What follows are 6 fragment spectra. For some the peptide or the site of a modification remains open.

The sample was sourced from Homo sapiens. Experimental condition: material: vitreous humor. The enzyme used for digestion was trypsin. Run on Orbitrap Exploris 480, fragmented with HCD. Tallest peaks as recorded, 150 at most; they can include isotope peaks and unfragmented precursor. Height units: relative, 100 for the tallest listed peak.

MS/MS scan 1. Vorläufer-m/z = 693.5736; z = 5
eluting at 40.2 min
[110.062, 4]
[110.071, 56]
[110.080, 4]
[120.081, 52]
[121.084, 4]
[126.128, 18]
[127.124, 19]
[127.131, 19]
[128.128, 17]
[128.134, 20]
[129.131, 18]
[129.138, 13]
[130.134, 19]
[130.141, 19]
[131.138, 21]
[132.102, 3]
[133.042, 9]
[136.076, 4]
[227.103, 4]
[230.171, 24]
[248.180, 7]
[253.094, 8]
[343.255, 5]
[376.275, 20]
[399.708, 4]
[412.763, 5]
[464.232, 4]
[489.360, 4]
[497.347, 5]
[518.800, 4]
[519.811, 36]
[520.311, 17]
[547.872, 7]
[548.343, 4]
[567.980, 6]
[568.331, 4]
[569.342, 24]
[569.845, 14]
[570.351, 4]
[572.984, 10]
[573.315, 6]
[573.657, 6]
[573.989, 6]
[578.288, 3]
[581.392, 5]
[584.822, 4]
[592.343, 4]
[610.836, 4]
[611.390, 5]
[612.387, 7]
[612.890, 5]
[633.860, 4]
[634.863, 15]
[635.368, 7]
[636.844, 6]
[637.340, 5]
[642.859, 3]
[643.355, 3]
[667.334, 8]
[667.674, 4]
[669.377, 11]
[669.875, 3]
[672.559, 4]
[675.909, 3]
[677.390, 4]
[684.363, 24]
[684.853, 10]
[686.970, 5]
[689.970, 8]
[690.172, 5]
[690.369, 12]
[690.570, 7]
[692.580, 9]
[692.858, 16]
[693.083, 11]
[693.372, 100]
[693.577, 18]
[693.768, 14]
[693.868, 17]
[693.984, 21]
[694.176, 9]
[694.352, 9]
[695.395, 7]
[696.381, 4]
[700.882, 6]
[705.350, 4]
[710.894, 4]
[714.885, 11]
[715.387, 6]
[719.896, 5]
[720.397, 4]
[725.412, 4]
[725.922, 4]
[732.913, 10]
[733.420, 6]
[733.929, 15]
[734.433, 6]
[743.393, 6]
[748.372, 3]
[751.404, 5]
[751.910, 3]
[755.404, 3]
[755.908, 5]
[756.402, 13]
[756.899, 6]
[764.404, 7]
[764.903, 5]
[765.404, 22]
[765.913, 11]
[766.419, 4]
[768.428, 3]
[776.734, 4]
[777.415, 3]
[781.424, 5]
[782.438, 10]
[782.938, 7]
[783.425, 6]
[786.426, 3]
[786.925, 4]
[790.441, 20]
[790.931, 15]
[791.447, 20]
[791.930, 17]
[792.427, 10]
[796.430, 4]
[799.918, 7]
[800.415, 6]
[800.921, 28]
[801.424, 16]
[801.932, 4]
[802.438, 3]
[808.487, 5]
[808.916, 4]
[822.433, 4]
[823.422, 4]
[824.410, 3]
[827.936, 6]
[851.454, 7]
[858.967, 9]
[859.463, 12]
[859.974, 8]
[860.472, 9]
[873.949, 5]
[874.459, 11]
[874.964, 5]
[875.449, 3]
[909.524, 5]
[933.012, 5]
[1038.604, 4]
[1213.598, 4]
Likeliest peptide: [TMT6plex]-LVRPEVDVMC[Carbamidomethyl]T[Dehydrated]AFH[Oxidation]DNEETFLK[TMT6plex]K[TMT6plex]
Confidence: 0.70
Could also be: [TMT6plex]-LVRPEVDVM[Oxidation]C[Carbamidomethyl]TAFHD[Dehydrated]NEETFLK[TMT6plex]K[TMT6plex] - 0.10; [TMT6plex]-LVRPEVDVM[Oxidation]C[Carbamidomethyl]T[Dehydrated]AFHDNEETFLK[TMT6plex]K[TMT6plex] - 0.05
The peaks do not settle the modification site.
What each peak is for the leading candidate: 110.071 is imm. H, 120.081 is imm. F, 519.811 is b7++, 569.342 is b8++, 230.171 is intact tag, 131.138 is reporter ion, 376.275 is y1, 128.134 is reporter ion, 130.134 is reporter ion, 130.141 is reporter ion, 127.124 is reporter ion, 127.131 is reporter ion, 126.128 is reporter ion, 129.131 is reporter ion, 520.311 is b7++ isotope, 128.128 is reporter ion, 791.930 is b12++, 733.929 is y8++, 634.863 is b9++, 569.845 is b8++ isotope, 129.138 is reporter ion, 756.402 is b11++, 690.369 is precursor-NH3^5 isotope, 859.463 is y10-NH3++, 714.885 is b10++, 782.438 is y9-H2O++, 792.427 is b12++ isotope, 858.967 is y10-H2O++, 133.042 is imm. C(cam), 689.970 is precursor-H2O^5, 782.938 is y9-H2O++ isotope, 547.872 is y5++, 690.570 is precursor-NH3^5 2nd isotope, 612.387 is y6++, 635.368 is b9++ isotope, 734.433 is y8++ isotope, 715.387 is b10++ isotope, 756.899 is b11++ isotope, 412.763 is b5++, 690.172 is precursor-NH3^5, 612.890 is y6++ isotope, 497.347 is y4++, 581.392 is b3-NH3, 343.255 is b1, 933.012 is y11-NH3++, 121.084 is imm. F isotope, 227.103 is internal PE, 570.351 is b8++ 2nd isotope, 725.412 is y8-NH3++, 1038.604 is b7, 1213.598 is y16++

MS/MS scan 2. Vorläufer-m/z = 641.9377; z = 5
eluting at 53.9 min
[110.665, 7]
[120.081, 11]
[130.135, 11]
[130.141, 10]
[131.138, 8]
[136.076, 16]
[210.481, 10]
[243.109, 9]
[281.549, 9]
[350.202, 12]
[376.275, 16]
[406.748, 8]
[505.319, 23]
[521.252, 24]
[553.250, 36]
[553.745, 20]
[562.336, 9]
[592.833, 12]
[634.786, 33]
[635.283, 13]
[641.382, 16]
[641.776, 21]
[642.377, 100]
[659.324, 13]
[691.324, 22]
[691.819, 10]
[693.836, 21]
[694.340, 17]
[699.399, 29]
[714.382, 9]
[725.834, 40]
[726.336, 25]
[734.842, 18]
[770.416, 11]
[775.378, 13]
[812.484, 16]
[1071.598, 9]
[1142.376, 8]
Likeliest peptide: [TMT6plex]-RM[Oxidation]PC[Carbamidomethyl]AEDYLSVVLNQLC[Carbamidomethyl]VLH[Carbamidomethyl]EK[TMT6plex]
Confidence: 0.50
Could also be: [TMT6plex]-RMP[Oxidation]C[Carbamidomethyl]AEDYLSVVLNQLC[Carbamidomethyl]VLH[Carbamidomethyl]EK[TMT6plex] - 0.20
The peaks do not settle the modification site.
What each peak is for the leading candidate: 725.834 is b10-H2O++, 553.250 is b7++, 634.786 is b8++, 699.399 is y3, 726.336 is b10-H2O++ isotope, 505.319 is y2, 691.324 is b9++, 734.842 is b10++, 376.275 is y1, 812.484 is y4, 136.076 is imm. Y, 775.378 is b11-H2O++, 635.283 is b8++ isotope, 592.833 is y7++, 350.202 is y3++, 130.135 is reporter ion, 130.141 is reporter ion, 243.109 is internal NQ, 1071.598 is y6, 131.138 is reporter ion, 406.748 is y4++

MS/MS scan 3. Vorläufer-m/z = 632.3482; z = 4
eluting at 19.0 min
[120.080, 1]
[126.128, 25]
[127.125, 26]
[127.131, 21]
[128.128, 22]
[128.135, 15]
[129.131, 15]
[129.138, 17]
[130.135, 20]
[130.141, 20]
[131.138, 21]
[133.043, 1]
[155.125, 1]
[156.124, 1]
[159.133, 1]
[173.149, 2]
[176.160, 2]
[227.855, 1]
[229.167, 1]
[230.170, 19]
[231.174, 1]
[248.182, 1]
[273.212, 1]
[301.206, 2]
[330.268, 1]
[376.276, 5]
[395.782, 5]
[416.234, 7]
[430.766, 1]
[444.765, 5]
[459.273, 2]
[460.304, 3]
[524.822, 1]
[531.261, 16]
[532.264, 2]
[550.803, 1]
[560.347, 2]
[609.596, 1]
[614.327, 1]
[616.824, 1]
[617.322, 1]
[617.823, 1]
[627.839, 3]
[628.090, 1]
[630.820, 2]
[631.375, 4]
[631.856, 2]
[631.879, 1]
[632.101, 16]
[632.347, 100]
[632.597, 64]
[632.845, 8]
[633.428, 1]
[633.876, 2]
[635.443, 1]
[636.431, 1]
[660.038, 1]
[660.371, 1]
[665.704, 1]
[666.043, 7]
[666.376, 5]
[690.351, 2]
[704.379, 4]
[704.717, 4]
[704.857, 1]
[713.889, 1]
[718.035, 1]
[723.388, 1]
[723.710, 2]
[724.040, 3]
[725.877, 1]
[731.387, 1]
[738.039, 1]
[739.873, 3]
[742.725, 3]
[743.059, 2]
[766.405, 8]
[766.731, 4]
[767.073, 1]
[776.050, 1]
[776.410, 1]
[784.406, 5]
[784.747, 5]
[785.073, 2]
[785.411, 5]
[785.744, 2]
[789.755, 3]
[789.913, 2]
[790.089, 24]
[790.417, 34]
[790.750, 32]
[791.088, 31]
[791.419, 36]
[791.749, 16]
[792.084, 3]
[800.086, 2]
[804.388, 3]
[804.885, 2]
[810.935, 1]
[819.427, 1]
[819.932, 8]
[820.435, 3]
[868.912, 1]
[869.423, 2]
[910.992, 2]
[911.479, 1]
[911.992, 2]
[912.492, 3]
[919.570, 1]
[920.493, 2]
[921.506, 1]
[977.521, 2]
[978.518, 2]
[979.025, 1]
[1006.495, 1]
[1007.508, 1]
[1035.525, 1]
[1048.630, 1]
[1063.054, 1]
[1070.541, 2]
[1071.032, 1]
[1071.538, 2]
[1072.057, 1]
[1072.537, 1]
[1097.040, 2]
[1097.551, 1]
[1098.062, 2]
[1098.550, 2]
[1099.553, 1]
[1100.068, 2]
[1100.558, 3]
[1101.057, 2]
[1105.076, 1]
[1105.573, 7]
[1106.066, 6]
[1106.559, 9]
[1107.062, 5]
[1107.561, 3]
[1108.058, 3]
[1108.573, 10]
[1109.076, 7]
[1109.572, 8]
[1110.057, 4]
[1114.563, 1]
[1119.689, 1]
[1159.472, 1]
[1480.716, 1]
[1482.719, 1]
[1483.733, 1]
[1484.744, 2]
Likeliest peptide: [TMT6plex]-ADDK[TMT6plex]ET[Dehydrated]C[Carbamidomethyl]FAEEGK[TMT6plex]K[TMT6plex]
Confidence: 0.50
Could also be: [TMT6plex]-ADDK[TMT6plex]E[Dehydrated]TC[Carbamidomethyl]FAEEGK[TMT6plex]K[TMT6plex] - 0.40
The peaks do not settle the modification site.
What each peak is for the leading candidate: 632.347 is precursor++++, 632.597 is precursor++++ isotope, 127.125 is reporter ion, 126.128 is reporter ion, 128.128 is reporter ion, 127.131 is reporter ion, 131.138 is reporter ion, 130.135 is reporter ion, 130.141 is reporter ion, 230.170 is intact tag, 129.138 is reporter ion, 531.261 is b3, 128.135 is reporter ion, 129.131 is reporter ion, 632.845 is precursor++++ 2nd isotope, 819.932 is y10++, 416.234 is b2, 666.043 is y11+++, 666.376 is y11+++ isotope, 395.782 is y3++, 444.765 is b4++, 376.276 is y1, 704.379 is y12+++, 704.717 is y12+++ isotope, 460.304 is y4++, 627.839 is precursor-H2O++++, 742.725 is y13+++, 820.435 is y10++ isotope, 804.388 is b10++, 739.873 is b9++, 532.264 is b3 isotope, 743.059 is y13+++ isotope, 301.206 is b1, 804.885 is b10++ isotope, 560.347 is y6++, 1048.630 is y5, 231.174 is intact tag isotope, 120.080 is imm. F, 1119.689 is y6, 273.212 is a1, 133.043 is imm. C(cam), 810.935 is y10-H2O++, 550.803 is b6++, 1105.076 is y13-NH3++, 868.912 is b11++, 524.822 is y5++, 713.889 is y8++, 628.090 is precursor-NH3++++

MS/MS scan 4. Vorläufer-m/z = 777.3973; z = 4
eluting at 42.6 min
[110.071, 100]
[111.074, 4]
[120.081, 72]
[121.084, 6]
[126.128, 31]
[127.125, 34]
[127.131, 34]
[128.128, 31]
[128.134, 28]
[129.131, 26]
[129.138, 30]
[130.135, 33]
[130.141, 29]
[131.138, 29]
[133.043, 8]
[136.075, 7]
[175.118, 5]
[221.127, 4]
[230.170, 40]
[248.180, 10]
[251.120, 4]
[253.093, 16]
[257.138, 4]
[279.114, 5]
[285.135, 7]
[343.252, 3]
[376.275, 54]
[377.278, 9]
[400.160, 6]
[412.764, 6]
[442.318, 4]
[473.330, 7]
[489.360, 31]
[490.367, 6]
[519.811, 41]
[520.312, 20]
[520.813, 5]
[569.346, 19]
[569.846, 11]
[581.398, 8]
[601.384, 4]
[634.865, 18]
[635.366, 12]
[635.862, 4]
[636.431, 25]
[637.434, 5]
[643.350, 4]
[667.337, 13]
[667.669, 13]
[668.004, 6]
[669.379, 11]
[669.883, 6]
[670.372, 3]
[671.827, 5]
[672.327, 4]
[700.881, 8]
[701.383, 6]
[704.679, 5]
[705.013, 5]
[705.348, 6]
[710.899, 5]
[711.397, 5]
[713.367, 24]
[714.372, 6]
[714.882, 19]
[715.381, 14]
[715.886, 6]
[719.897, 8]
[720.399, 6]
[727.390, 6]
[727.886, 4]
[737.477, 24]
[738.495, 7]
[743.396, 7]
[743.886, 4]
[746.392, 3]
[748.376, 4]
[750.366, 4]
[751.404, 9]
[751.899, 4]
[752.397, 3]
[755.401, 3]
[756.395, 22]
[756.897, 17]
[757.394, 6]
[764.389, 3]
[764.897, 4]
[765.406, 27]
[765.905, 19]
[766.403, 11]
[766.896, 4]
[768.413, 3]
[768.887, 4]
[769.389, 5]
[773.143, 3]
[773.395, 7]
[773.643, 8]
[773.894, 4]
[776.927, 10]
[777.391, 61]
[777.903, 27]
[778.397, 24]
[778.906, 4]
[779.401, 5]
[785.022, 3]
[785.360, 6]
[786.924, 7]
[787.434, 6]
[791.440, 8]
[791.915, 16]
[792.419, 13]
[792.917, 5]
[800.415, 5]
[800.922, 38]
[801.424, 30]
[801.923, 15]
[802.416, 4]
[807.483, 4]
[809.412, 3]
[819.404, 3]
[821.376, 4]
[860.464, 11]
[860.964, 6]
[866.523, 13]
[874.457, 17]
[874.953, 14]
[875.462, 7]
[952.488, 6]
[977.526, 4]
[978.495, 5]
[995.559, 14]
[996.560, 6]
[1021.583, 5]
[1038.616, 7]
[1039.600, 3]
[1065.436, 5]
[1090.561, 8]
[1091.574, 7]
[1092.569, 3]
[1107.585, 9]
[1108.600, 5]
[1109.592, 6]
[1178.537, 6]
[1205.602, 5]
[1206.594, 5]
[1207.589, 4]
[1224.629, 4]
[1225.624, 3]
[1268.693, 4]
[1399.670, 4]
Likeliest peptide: [TMT6plex]-LVRPEVDVMC[Carbamidomethyl]T[Dehydrated]AFH[Oxidation]DNEETFLK[TMT6plex]
Confidence: 0.90
What each peak is: 110.071 is imm. H, 120.081 is imm. F, 376.275 is y1, 519.811 is b7++, 230.170 is intact tag, 127.131 is reporter ion, 127.125 is reporter ion, 130.135 is reporter ion, 128.128 is reporter ion, 126.128 is reporter ion, 489.360 is y2, 129.138 is reporter ion, 131.138 is reporter ion, 130.141 is reporter ion, 128.134 is reporter ion, 129.131 is reporter ion, 636.431 is y3, 737.477 is y4, 756.395 is b11++, 520.312 is b7++ isotope, 714.882 is b10++, 569.346 is b8++, 634.865 is b9++, 756.897 is b11++ isotope, 791.915 is b12++, 715.381 is b10++ isotope, 995.559 is y6, 792.419 is b12++ isotope, 866.523 is y5, 635.366 is b9++ isotope, 569.846 is b8++ isotope, 377.278 is y1 isotope, 133.043 is imm. C(cam), 581.398 is b3-NH3, 773.643 is precursor-NH3++++ 2nd isotope, 773.395 is precursor-NH3++++ isotope, 1038.616 is b7, 1109.592 is y7, 121.084 is imm. F isotope, 490.367 is y2 isotope, 996.560 is y6 isotope, 757.394 is b11++ 2nd isotope, 715.886 is b10++ 2nd isotope, 412.764 is b5++, 705.348 is b16+++ 2nd isotope, 637.434 is y3 isotope, 1021.583 is b7-NH3, 792.917 is b12++ 2nd isotope, 704.679 is b16+++, 520.813 is b7++ 2nd isotope, 705.013 is b16+++ isotope, 773.894 is precursor-NH3++++ 3rd isotope, 635.862 is b9++ 2nd isotope, 1224.629 is y8, 442.318 is b2, 807.483 is b5-NH3, 111.074 is imm. H isotope, 343.252 is b1, 1225.624 is y8 isotope, 773.143 is precursor-NH3++++

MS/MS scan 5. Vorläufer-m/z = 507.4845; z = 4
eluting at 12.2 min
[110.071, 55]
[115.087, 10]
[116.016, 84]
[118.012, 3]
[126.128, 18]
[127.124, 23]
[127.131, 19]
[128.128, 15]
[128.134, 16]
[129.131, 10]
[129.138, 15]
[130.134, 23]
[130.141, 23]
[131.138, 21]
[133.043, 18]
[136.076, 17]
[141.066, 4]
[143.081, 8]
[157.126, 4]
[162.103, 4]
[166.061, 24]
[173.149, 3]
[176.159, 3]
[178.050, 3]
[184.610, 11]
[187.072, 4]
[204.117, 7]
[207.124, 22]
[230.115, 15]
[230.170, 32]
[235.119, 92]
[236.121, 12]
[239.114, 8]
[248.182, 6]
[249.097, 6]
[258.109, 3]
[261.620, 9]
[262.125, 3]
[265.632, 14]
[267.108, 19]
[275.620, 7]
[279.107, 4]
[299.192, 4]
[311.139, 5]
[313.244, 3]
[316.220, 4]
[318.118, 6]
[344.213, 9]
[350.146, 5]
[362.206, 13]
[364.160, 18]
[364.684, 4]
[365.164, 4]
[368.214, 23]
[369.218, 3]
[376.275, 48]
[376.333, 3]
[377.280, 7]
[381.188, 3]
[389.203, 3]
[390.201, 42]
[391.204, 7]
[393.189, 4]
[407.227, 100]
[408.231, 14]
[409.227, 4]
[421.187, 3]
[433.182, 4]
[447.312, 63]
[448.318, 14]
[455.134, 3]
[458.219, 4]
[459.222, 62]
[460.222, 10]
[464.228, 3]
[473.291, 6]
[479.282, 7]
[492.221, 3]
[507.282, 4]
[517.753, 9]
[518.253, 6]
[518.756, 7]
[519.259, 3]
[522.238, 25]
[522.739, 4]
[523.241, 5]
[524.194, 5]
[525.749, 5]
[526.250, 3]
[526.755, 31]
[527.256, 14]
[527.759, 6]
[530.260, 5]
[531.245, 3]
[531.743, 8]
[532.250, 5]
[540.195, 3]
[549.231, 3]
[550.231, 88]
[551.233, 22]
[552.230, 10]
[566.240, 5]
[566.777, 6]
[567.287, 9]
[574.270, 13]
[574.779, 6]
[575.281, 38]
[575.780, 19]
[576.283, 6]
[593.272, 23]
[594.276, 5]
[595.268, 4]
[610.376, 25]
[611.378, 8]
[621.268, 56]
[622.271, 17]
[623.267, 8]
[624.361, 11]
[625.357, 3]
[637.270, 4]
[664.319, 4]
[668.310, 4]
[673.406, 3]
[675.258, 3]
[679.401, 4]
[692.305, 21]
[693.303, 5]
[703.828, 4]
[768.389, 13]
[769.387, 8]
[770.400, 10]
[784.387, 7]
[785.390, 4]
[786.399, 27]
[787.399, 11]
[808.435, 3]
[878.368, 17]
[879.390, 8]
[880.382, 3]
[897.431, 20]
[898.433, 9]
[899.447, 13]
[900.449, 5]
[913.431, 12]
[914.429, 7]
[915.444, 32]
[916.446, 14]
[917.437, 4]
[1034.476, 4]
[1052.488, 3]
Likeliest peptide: [TMT6plex]-C[Carbamidomethyl]C[Carbamidomethyl]AAADPH[Oxidation]EC[Carbamidomethyl]YAK[TMT6plex]
Confidence: 0.60
Could also be: [TMT6plex]-C[Carbamidomethyl]C[Carbamidomethyl]AAADP[Oxidation]HEC[Carbamidomethyl]YAK[TMT6plex] - 0.05
The peaks do not settle the modification site.
What each peak is for the leading candidate: 550.231 is b2, 447.312 is y2, 621.268 is b3, 110.071 is imm. H, 376.275 is y1, 390.201 is b1, 575.281 is y7++, 230.170 is intact tag, 526.755 is y6++, 610.376 is y3, 522.238 is a2, 130.134 is reporter ion, 593.272 is a3, 127.124 is reporter ion, 130.141 is reporter ion, 551.233 is b2 isotope, 131.138 is reporter ion, 692.305 is b4, 575.780 is y7++ isotope, 127.131 is reporter ion, 126.128 is reporter ion, 133.043 is imm. C(cam), 878.368 is b6, 622.271 is b3 isotope, 136.076 is imm. Y, 128.134 is reporter ion, 128.128 is reporter ion, 129.138 is reporter ion, 527.256 is y6++ isotope, 448.318 is y2 isotope, 899.447 is y5, 362.206 is a1, 770.400 is y4, 129.131 is reporter ion, 517.753 is y6-H2O++, 611.378 is y3 isotope, 391.204 is b1 isotope, 518.756 is y6-H2O++ 2nd isotope, 377.280 is y1 isotope, 527.759 is y6++ 2nd isotope, 576.283 is y7++ 2nd isotope, 518.253 is y6-H2O++ isotope, 523.241 is a2 isotope, 693.303 is b4 isotope, 594.276 is a3 isotope, 900.449 is y5 isotope, 668.310 is y9++, 703.828 is y10++, 519.259 is y6-H2O++ 3rd isotope, 258.109 is internal AAD

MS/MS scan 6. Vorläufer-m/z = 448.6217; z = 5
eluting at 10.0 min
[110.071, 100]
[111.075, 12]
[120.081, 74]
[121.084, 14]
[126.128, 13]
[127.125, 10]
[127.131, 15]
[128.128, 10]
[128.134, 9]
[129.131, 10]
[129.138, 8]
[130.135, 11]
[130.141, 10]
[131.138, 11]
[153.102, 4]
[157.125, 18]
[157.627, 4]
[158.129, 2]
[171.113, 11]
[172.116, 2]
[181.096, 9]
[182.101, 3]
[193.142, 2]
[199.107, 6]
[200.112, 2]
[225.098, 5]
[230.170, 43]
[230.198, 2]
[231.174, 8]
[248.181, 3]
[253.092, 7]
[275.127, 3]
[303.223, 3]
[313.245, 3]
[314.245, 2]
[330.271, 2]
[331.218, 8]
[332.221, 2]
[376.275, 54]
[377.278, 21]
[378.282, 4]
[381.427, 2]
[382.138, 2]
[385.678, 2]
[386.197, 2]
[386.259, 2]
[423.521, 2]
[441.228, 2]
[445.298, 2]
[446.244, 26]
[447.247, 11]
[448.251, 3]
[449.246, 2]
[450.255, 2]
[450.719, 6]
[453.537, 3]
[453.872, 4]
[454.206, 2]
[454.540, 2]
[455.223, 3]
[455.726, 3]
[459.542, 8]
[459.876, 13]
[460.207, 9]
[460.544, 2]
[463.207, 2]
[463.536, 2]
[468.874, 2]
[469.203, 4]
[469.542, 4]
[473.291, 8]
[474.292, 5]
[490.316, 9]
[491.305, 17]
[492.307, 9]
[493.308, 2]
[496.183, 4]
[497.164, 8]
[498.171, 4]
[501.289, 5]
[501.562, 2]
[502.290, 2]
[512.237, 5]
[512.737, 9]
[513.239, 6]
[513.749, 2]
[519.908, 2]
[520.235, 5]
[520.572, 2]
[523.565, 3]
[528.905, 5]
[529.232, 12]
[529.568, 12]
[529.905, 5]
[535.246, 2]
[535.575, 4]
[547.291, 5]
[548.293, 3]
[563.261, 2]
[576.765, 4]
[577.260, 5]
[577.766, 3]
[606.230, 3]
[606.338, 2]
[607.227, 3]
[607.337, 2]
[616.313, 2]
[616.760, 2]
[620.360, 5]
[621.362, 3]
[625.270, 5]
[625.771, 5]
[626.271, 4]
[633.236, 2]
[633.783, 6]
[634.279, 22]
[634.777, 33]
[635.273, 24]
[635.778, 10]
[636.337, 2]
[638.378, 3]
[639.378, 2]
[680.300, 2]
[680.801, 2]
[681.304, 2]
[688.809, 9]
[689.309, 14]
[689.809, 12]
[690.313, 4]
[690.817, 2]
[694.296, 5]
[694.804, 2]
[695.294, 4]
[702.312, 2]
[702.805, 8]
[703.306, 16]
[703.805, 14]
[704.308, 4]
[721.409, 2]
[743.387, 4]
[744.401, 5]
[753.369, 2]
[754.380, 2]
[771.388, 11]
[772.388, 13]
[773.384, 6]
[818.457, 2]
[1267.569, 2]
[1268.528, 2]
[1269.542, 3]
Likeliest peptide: [TMT6plex]-TDTSHHDQDHPTFN[Deamidated]K[TMT6plex]
Confidence: 0.85
Could also be: [TMT6plex]-TDTSHHDQ[Deamidated]DHPTFNK[TMT6plex] - 0.10
The peaks do not settle the modification site.
What each peak is for the leading candidate: 110.071 is imm. H, 120.081 is imm. F, 376.275 is y1, 230.170 is intact tag, 446.244 is b2, 377.278 is y1 isotope, 491.305 is y2, 127.131 is reporter ion, 121.084 is imm. F isotope, 126.128 is reporter ion, 111.075 is imm. H isotope, 771.388 is b5, 131.138 is reporter ion, 171.113 is internal PT-CO, 130.135 is reporter ion, 447.247 is b2 isotope, 130.141 is reporter ion, 128.128 is reporter ion, 129.131 is reporter ion, 127.125 is reporter ion, 492.307 is y2 isotope, 181.096 is internal PT-H2O, 128.134 is reporter ion, 129.138 is reporter ion, 331.218 is b1, 231.174 is intact tag isotope, 473.291 is y2-H2O, 253.092 is internal HD, 199.107 is internal PT, 633.783 is b9++, 225.098 is internal SH, 512.237 is b7++, 625.270 is b9-NH3++, 625.771 is b9-NH3++ isotope, 547.291 is b3, 474.292 is y2-H2O isotope, 620.360 is y3-H2O, 743.387 is a5, 378.282 is y1 2nd isotope, 626.271 is b9-NH3++ 2nd isotope, 638.378 is y3, 621.362 is y3-H2O isotope, 548.293 is b3 isotope, 303.223 is a1, 448.251 is b2 2nd isotope, 275.127 is internal HH, 182.101 is internal PT-H2O isotope, 639.378 is y3 isotope, 493.308 is y2 2nd isotope, 172.116 is internal PT-CO isotope, 702.312 is b10++, 332.221 is b1 isotope, 616.313 is b4-H2O, 753.369 is b5-H2O, 200.112 is internal PT isotope, 463.207 is internal TSHH, 818.457 is y5-H2O, 386.197 is b5++, 721.409 is y4-H2O